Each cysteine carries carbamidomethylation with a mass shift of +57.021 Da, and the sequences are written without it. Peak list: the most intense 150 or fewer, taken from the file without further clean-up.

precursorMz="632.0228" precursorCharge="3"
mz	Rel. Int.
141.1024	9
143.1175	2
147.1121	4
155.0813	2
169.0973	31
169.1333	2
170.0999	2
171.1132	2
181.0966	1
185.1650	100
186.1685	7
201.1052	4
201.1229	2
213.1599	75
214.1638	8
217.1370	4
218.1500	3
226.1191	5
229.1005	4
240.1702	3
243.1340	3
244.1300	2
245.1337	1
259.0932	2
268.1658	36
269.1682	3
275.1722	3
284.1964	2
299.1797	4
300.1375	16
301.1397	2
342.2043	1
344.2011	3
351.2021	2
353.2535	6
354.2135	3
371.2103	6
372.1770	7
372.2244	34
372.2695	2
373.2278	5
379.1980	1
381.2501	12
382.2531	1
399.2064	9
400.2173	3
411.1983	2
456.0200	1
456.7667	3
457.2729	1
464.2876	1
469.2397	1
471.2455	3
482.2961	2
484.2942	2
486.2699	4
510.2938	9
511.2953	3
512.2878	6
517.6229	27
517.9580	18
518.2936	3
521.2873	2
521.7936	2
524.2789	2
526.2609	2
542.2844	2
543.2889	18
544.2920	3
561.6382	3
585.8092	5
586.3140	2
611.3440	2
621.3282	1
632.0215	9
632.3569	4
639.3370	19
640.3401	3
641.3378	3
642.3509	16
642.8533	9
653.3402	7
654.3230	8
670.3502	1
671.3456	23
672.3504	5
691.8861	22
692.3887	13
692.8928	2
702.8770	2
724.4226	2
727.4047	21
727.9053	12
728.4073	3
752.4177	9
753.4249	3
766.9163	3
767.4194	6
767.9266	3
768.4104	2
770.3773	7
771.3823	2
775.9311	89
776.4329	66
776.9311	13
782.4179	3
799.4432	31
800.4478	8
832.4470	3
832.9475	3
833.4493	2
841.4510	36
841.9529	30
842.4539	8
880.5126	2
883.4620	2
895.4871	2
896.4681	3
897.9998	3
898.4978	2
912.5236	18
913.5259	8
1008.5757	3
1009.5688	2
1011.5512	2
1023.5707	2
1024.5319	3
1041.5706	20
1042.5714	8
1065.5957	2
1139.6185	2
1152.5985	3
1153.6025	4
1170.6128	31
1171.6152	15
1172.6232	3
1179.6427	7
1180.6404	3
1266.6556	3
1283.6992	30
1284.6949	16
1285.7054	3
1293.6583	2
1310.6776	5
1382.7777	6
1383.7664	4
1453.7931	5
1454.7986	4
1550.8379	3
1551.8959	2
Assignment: VIMPAVLEEIKQGNPGAK [99%]
Chemical formula: C84H144N22O25S; Calculated monoisotopic mass: 1893.0394 Da; Error: +3.8 ppm; Matched intensity: 89%; Bond coverage: 17 of 17; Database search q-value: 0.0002
Explained peaks: a2 at 185.17; y15^2+ at 775.93; b2 at 213.16; y15^2+ iso1 at 776.43; y16^2+ at 841.45; int PAV at 268.17; y4 at 372.22; int PA at 169.10; y11 at 1170.61; y8 at 799.44; y16^2+ iso1 at 841.95; y12 at 1283.70; y15^3+ at 517.62; y7 at 671.35; y13^2+ at 691.89; y14^2+ at 727.40; y10 at 1041.57; int PAVLEE at 639.34; y9 at 912.52; y6 at 543.29; y15^3+ iso1 at 517.96; int MPA at 300.14; y12 iso1 at 1284.69; y12^2+ at 642.35; y11 iso1 at 1171.62; y15^2+ iso2 at 776.93; y13^2+ iso1 at 692.39; y14^2+ iso1 at 727.91; int PAVL at 381.25; int PA-CO at 141.10; int PAVLE at 510.29; int MPAV at 399.21; y12^2+ iso1 at 642.85; prec^3+ at 632.02; y16^2+ iso2 at 842.45; y10 iso1 at 1042.57; y7-NH3 at 654.32; y9 iso1 at 913.53; b2 iso1 at 214.16; y8 iso1 at 800.45; int LEE at 372.18; a2 iso1 at 186.17; b5 at 512.29; y15-NH3^2+ at 767.42; y13 at 1382.78; y11^2+ at 585.81; y14 at 1453.79; y7 iso1 at 672.35; y4 iso1 at 373.23; int PGA at 226.12; prec^3+ iso1 at 632.36; y1 at 147.11; int IM-CO at 217.14; y5 at 486.27; int MP-CO at 201.11; int MP at 229.10; y14 iso1 at 1454.80; y14^2+ iso2 at 728.41; int PAVLEE iso1 at 640.34; y2 at 218.15; y12 iso2 at 1285.71; int PAV iso1 at 269.17; y9^2+ at 456.77; y10-NH3 at 1024.53; b3 at 344.20; y11-H2O at 1152.60; y4-H2O at 354.21; y15^3+ iso2 at 518.29; int PAVLE iso1 at 511.30; y8-NH3 at 782.42; y16-H2O^2+ at 832.45; y6 iso1 at 544.29; y3 at 275.17; y11 iso2 at 1172.62; y17^2+ at 898.00; int VLEE at 471.25; int LE at 243.13; y15-NH3^2+ iso1 at 767.93; y16-H2O^2+ iso1 at 832.95; y13^2+ iso2 at 692.89; y16-H2O^2+ iso2 at 833.45; y2-NH3 at 201.12; y11^2+ iso1 at 586.31; a5 at 484.29; int AV-CO at 143.12; y6-NH3 at 526.26; int PG at 155.08; int EE at 259.09; int AV at 171.11; y10^2+ at 521.29; y17^2+ iso1 at 898.50; int PA iso1 at 170.10; int AVL at 284.20; int MPA iso1 at 301.14; y10^2+ iso1 at 521.79; y9^2+ iso1 at 457.27; int VLE at 342.20; y5-NH3 at 469.24; int PAVL iso1 at 382.25; int IM at 245.13

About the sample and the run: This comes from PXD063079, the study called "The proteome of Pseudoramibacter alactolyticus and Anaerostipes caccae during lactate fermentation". The study's record names Anaerostipes caccae and Pseudoramibacter alactolyticus. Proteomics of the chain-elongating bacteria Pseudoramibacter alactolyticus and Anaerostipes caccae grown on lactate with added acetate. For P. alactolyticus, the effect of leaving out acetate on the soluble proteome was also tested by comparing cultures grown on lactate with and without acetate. The digestion used trypsin. Spectra were recorded on Q Exactive using HCD fragmentation.